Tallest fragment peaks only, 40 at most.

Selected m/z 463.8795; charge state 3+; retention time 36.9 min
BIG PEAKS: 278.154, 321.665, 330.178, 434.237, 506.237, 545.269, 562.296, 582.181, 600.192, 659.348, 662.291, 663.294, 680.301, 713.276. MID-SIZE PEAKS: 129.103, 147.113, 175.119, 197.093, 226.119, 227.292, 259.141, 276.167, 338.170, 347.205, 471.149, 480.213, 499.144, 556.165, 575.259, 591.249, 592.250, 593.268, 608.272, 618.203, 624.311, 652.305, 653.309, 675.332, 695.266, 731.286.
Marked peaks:
175.119	y(1) +R
276.167	y(2) +T
347.205	y(3) +A
434.237	y(4) +S
562.296	y(5) +Q
659.348	y(6) +P
330.178	y(6)++
618.203	b(5)
731.286	b(6) +L
259.141	y(2)-NH3
545.269	y(5)-NH3
321.665	y(6)-NH3++
499.144	b(4)-H2O
600.192	b(5)-H2O
713.276	b(6)-H2O
226.119	internal-PQ
Sequences that fit:
1. ETC(mmts)HTLPQSATR (99%)
Chemical formula: C55H92N18O20S2
Mass error: -0.7 ppm
Bonds covered: 7 of 11
Residues the ladder does not order: E1-T5

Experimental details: The sample was sourced from Arabidopsis thaliana. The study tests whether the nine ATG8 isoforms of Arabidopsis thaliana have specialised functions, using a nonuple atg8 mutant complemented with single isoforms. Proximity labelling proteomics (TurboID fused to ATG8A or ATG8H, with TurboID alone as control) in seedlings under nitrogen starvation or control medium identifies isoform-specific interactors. Recorded for this sample: strain: Col-0; material: seedlings, 7-day-old; extract: streptavidin pull-down of biotinylated proteins, on-bead trypsin digest. The protease here was trypsin. Mass spectrometer: Orbitrap Exploris 480. Fragmentation method: HCD.